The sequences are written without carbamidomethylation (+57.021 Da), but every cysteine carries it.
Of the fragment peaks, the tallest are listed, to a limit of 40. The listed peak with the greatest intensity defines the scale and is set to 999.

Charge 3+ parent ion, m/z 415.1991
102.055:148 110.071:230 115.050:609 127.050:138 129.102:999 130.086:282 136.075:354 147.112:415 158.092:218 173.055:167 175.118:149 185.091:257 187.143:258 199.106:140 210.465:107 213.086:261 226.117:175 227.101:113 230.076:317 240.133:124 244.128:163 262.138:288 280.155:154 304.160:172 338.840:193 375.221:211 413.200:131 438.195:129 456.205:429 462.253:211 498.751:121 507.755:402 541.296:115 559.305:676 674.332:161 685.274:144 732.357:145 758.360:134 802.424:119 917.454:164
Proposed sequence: GGDPDKDPSLDK [99%]
Modifications: none | Calculated mass: 1242.5728 Da | Bonds covered: 10 of 11 | Measured neutral mass: 1242.575 Da
Peak assignments: 129.102 y1-H2O | 559.305 y5 | 115.050 b2 | 456.205 internal DPDK | 147.112 y1 | 507.755 y9++ | 230.076 b3 | 262.138 y2 | 130.086 y1-NH3 | 213.086 internal DP | 185.091 internal PS | 462.253 y4 | 375.221 y3 | 338.840 y9+++ | 173.055 internal GD | 917.454 y8 | 244.128 y2-H2O | 674.332 y6 | 280.155 y5++ | 685.274 b7 | 413.200 internal DPSL | 498.751 y9-H2O++ | 802.424 y7 | 541.296 y5-H2O

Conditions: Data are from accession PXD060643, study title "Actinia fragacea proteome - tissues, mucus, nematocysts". The sample was taken from Actinia fragacea. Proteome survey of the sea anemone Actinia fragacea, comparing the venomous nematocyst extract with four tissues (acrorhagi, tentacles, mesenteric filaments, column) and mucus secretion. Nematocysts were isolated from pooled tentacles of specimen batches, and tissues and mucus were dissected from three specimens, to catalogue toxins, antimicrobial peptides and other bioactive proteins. Sample details: extract: SDT buffer protein extract, trypsin digest. The proteins were cleaved with trypsin. Instrument: Q Exactive HF.